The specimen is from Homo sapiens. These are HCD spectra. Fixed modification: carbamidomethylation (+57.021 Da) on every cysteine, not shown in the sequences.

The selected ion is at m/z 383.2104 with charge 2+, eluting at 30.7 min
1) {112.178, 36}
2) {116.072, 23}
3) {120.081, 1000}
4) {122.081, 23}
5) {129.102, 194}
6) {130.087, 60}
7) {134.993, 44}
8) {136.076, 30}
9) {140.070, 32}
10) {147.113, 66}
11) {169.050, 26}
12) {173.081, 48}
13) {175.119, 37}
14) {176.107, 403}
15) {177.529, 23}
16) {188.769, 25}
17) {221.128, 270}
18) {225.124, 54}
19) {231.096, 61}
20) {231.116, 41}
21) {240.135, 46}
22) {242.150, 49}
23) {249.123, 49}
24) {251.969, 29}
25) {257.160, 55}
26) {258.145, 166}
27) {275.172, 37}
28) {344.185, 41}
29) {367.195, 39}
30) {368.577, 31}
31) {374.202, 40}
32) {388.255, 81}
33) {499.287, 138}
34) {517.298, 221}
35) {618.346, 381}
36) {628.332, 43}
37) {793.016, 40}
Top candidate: FTELQK [98%]
Modifications: none; Calculated mass: 764.4069 Da; Precursor mass error: -0.8 ppm; Backbone bonds with an ion: 5 of 5; Residues whose order the peaks leave open: none
Fragment assignments: Imm-F (120.081), y1-H2O (129.102), y1-NH3 (130.087), y1 (147.113), a2 (221.128), internal TE (231.096), b2-H2O (231.116), internal LQ (242.150), b2 (249.123), y2-H2O (257.160), y2-NH3 (258.145), y2 (275.172), internal TEL (344.185), precursor-H2O²⁺ (374.202), y3 (388.255), y4-H2O (499.287), y4 (517.298), y5 (618.346)